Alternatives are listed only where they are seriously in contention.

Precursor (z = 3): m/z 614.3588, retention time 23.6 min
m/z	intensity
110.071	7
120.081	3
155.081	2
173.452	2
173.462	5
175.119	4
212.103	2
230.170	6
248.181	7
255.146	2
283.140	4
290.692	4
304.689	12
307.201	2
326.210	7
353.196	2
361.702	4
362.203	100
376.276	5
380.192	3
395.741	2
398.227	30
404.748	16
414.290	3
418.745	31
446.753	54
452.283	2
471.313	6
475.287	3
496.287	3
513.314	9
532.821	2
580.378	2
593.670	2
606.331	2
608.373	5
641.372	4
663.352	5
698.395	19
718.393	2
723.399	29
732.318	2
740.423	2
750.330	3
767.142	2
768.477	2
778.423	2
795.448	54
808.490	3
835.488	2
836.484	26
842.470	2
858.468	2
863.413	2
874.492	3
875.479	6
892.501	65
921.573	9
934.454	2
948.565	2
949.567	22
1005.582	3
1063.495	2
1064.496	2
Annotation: 110.071 (imm H); 155.081 (int(PG)); 175.119 (y_1+); 212.103 (int(PGG)); 230.170 (intact tag); 283.140 (int(PGGA)); 304.689 (b_4++); 353.196 (b_5-H2O++); 362.203 (b_5++); 380.192 (int(PPGGA)); 398.227 (y_9++); 414.290 (b_2+); 418.745 (b_6++); 446.753 (y_10++); 471.313 (b_3+); 475.287 (b_7++); 496.287 (y_5-NH3+); 513.314 (y_5+); 580.378 (a_4+); 608.373 (b_4+); 641.372 (y_7+); 698.395 (y_8+); 723.399 (b_5+); 778.423 (y_9-NH3+); 795.448 (y_9+); 808.490 (a_6+); 836.484 (b_6+); 875.479 (y_10-NH3+); 892.501 (y_10+); 921.573 (a_7+); 949.567 (b_7+); 1005.582 (y_11+)
Interpretation: (tmt)-ALGHDLLPPGGAPAGLR (near certain, 99%)
PTMs: a TMT 6/10/11-plex tag on the N-terminus
Mass error: +1.3 ppm
Backbone bonds with an ion: 11 of 16
Measured neutral mass: 1840.055 Da
Residues whose order the peaks leave open: A1-L2, G11-A12, P13-L16

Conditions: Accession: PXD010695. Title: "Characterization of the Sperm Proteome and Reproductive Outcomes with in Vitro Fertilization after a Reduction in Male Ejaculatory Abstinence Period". The sample was taken from Homo sapiens. Sample details: material: sperm from semen; clinical group: normal. Protease for the digest: trypsin. Instrument and fragmentation method: Orbitrap Fusion, HCD.